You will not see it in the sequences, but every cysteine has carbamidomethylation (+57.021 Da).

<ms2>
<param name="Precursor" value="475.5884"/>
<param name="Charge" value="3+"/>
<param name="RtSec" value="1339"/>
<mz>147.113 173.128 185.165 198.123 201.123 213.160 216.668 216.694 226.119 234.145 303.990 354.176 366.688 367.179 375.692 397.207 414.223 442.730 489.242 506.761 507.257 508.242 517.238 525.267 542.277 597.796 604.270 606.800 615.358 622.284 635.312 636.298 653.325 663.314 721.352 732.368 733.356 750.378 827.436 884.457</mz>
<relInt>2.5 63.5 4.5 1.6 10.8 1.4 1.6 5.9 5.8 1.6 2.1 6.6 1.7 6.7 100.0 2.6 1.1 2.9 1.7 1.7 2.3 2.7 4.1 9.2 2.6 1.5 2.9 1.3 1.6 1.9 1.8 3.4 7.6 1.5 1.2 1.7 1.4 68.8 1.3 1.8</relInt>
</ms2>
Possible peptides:
1. VLEAGAGPDSRPQK | strong
Mods: none | Molecular formula: C60H101N19O21 | Error: +1.0 ppm | Bonds covered: 7 of 13 | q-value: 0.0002 | Protein match: peptidylprolyl isomerase (fkbp8, Q6P3J6) | Location: 98-111 | Neutral mass: 1423.743 Da | Order not shown by the fragments: V1-L2, G5-A6, P8-D9, S10-Q13
Matched peaks: 147.113 -> y1, 615.358 -> y5, 827.436 -> y7, 414.223 -> y7 2+, 884.457 -> y8, 442.730 -> y8 2+, 506.761 -> y10 2+, 542.277 -> y11 2+, 606.800 -> y12 2+, 213.160 -> b2, 597.796 -> y12-H2O 2+, 185.165 -> a2
Looks chimeric with: SIPQQYSK (2+), giving 201.123 -> b2, 234.145 -> y2, 397.207 -> y3, 525.267 -> y4, 653.325 -> y5, 750.378 -> y6

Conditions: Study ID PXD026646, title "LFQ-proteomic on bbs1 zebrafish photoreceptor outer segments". The sample was sourced from Danio rerio. The sample: material: photoreceptor outer segments (retina); genotype: bbs1 knockout; time: adult, 5 months; extract: sucrose gradient enriched outer segments. Enzyme used for proteolysis: trypsin. Data were collected with HCD fragmentation on Q Exactive HF.